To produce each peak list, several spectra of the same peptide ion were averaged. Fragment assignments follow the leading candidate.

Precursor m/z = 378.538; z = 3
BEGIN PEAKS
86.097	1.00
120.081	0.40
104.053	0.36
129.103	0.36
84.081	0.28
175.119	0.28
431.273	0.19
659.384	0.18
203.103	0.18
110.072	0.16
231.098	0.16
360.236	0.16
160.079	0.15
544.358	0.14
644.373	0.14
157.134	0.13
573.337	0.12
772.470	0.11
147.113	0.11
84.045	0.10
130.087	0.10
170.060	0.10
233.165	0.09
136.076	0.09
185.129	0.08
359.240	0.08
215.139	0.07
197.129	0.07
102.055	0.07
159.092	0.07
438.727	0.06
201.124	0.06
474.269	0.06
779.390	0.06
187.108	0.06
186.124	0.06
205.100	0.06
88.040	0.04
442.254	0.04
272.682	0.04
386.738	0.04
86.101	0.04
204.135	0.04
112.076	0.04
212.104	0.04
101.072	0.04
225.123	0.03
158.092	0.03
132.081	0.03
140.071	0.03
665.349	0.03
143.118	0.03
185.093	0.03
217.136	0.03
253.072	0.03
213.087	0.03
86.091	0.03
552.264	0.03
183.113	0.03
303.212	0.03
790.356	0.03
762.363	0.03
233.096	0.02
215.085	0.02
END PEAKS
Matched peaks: 175.12 is y1 +R, 303.21 is y2 +K, 360.24 is y3 +G, 431.27 is y4 +A, 544.36 is y5 +L, 272.68 is y5(2+), 659.38 is y6 +D, 772.47 is y7 +L, 386.74 is y7(2+), 233.10 is b2 +MT, 158.09 is y1-NH3, 442.25 is y8-H2O(2+), 215.09 is b2-H2O, 205.10 is a2, 84.08 is K-NH3 immonium, 86.10 is L/I immonium, 88.04 is D immonium, 104.05 is M immonium
Likeliest peptide: MTD[+14.0157]LDLAGKR (confident)
Formula: C47H84N14O16S | Monoisotopic mass: 1132.5910 Da | Bonds covered: 8 of 9 | From protein: Phosphoglycerate kinase (pgk, P0A799) | Taxon: Escherichia coli | Order not shown by the fragments: M1-T2

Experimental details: This sample is of Escherichia coli origin. Fragmentation mode: HCD.